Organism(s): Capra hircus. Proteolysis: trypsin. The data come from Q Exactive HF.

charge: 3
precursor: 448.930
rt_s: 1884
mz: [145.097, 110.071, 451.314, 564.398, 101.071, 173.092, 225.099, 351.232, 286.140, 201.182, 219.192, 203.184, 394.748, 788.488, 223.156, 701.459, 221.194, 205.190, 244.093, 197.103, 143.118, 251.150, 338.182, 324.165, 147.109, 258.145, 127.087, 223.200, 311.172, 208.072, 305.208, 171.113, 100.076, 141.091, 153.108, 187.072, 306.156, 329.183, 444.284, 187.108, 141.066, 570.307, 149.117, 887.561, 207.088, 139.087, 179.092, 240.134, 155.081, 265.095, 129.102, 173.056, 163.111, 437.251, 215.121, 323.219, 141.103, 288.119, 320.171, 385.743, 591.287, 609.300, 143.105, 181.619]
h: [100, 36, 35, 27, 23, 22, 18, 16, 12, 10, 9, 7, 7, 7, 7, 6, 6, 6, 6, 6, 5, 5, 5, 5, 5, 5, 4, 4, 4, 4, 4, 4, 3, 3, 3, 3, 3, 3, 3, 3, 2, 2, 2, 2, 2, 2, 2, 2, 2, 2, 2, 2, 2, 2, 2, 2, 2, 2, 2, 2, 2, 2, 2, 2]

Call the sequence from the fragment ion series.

The precursor at m/z 448.930, charge 3+, has a neutral mass of 1343.768 Da.

y series (read from the C-terminus; start 19.018, water plus a proton):
y1 451.314: +432.296 = K(+304.21)
y2 564.398: +113.084 = L/I
y3 701.459: +137.061 = H
y4 788.488: +87.029 = S
y5 887.561: +99.073 = V
Spacing between the final y ion and MH+: 457.21 = a stretch of undetermined residues

Here is the b series, read from the N-terminus and starting from a proton (1.007):
b2 173.092: +172.085 = a gap, perhaps A + T
b3 288.119: +115.027 = D

Between the cleavages of b 288.119 and y 887.561, by the precursor mass: 170.10 = a gap, perhaps A + V, or G + L/I

These steps get as far as <gap 172.085>D<gap 170.10>VSHLK[iTRAQ8plex], leaving the gaps open. L stands for leucine or isoleucine, which have the same mass.

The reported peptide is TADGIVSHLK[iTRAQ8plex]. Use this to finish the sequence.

172.085: TA, 172.085 by calculation
170.10: GI, 170.106 by calculation
The whole peptide comes to 1343.772 Da, against 1343.768 measured.

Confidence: near certain, 99%
Assignments: y1+ = 451.31; y2+ = 564.40; y3+ = 701.46; y3++ = 351.23; y4+ = 788.49; y4++ = 394.75; y5+ = 887.56; y5++ = 444.28; b2+ = 173.09; b3+ = 288.12; y4-H2O++ = 385.74; b2-H2O+ = 155.08; a2+ = 145.10; internal-GI-CO = 143.12; internal-GI = 171.11; internal-DG = 173.06; internal-AD = 187.07; internal-VS = 187.11; internal-SH-CO = 197.10; internal-SH-H2O = 207.09; internal-HL-CO = 223.16; internal-SH = 225.10; internal-ADG = 244.09; internal-HL = 251.15; internal-DGI = 286.14; internal-VSH-H2O = 306.16; internal-SHL-H2O = 320.17; internal-VSH = 324.17; internal-SHL = 338.18; internal-IVSH = 437.25; Imm-H = 110.07